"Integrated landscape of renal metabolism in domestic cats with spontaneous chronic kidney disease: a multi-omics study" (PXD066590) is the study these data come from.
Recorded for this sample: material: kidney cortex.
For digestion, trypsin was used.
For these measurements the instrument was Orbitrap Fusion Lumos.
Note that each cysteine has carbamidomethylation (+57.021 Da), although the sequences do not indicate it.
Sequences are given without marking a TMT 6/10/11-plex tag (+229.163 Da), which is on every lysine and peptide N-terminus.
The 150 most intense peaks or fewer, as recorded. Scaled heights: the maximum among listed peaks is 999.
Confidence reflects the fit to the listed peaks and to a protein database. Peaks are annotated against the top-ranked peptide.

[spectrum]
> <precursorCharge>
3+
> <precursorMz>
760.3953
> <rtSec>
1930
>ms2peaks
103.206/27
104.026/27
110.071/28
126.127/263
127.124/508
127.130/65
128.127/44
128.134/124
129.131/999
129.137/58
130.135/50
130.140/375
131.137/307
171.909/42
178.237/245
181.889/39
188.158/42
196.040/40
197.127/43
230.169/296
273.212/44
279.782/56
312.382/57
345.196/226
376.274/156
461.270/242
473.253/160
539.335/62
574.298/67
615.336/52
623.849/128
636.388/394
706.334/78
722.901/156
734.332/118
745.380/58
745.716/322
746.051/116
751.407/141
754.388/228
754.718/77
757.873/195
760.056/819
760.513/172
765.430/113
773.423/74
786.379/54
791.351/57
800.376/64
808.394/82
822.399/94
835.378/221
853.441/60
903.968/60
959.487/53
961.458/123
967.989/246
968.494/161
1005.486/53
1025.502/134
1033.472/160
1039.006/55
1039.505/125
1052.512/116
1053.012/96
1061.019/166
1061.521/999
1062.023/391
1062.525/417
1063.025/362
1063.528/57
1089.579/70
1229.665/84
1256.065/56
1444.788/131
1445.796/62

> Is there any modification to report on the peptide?
None to report.

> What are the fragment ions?
376.274 [y1 +K]; 539.335 [y2 +Y]; 636.388 [y3 +P]; 765.430 [y4 +E]; 461.270 [y5^2 +R]; 623.849 [y8^2 +PVE]; 1444.788 [y10 +PT]; 722.901 [y10^2]; 773.423 [y11^2 +T]; 853.441 [y12^2 +C]; 903.968 [y13^2 +T]; 967.989 [y14^2 +Q]; 345.196 [b1 +D]; 473.253 [b2 +Q]; 574.298 [b3 +T]; 734.332 [b4 +C]; 835.378 [b5 +T]; 1033.472 [b7 +PT]; 757.873 [b11^2]; 822.399 [b12^2 +E]; 1229.665 [y8-NH3]; 615.336 [y8-NH3^2]; 959.487 [y14-NH3^2]; 706.334 [a4]; 1005.486 [a7]; 754.388 [p-H2O^3]; 197.127 [internal PV]; 230.169 [tag ion]; 126.127 [reporter]; 127.124 [reporter]; 127.130 [reporter]; 128.127 [reporter]; 128.134 [reporter]; 129.131 [reporter]; 129.137 [reporter]; 130.135 [reporter]; 130.140 [reporter]; 131.137 [reporter]; 754.718 [p-H2O^3 13C]; 968.494 [y14^2 13C]; 1445.796 [y10 13C]

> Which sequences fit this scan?
DQTCTPTPVEREPYK, probability 0.99

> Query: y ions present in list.
y1, y2, y3, y4, y5, y8, y10, y11, y12, y13 and y14.

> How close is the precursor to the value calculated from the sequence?
Theory gives m/z 760.3963; the error is then -1.3 ppm.

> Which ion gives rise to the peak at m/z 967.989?
m/z 967.989: y14^2, the last 14 residues (QTCTPTPVEREPYK), charge 2+.